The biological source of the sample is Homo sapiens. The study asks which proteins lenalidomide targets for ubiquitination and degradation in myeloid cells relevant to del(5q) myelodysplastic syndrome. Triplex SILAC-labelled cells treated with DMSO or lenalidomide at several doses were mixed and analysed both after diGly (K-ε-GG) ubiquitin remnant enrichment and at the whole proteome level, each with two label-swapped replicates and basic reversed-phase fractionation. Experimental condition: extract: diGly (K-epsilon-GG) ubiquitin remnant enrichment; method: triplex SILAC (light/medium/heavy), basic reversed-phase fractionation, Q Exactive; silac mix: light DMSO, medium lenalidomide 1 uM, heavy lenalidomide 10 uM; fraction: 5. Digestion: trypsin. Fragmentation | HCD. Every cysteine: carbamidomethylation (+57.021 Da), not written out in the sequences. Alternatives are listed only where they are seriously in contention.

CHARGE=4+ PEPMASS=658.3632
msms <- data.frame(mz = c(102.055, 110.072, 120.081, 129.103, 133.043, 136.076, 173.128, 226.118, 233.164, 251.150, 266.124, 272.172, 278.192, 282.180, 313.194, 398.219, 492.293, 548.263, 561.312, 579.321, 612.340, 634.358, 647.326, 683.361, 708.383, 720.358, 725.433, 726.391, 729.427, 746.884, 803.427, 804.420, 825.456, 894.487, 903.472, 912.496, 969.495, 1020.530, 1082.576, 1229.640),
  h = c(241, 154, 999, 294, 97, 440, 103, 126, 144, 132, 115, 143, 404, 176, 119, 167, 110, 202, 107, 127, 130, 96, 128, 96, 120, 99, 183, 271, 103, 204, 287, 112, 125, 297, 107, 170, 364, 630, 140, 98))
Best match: HQLLSFVSLLETNKPYLVNCVR
Estimated probability: 99%
Competing matches: none in contention
PTMs: only the fixed ones
Chemical formula: C119H192N32O33S
Matched intensity: 62%
Backbone bonds with an ion: 12 of 21
Source protein: Probable ATP-dependent RNA helicase DHX34 (DHX34, Q14147)
Species: Homo sapiens
Residues whose order the peaks leave open: H1-Q2, T12-K14, P15-L17, N19-R22
Annotation:
102.055 imm(E)
110.072 imm(H)
120.081 imm(F)
133.043 imm(C(cam))
136.076 imm(Y)
266.124 b2
492.293 b4
548.263 y4
561.312 b5-H2O
579.321 b5
634.358 b11++
647.326 y5
708.383 b6-H2O
726.391 b6
746.884 y12++
803.427 y13++
825.456 b7
894.487 b8-H2O
903.472 y15++
912.496 b8
1020.530 y8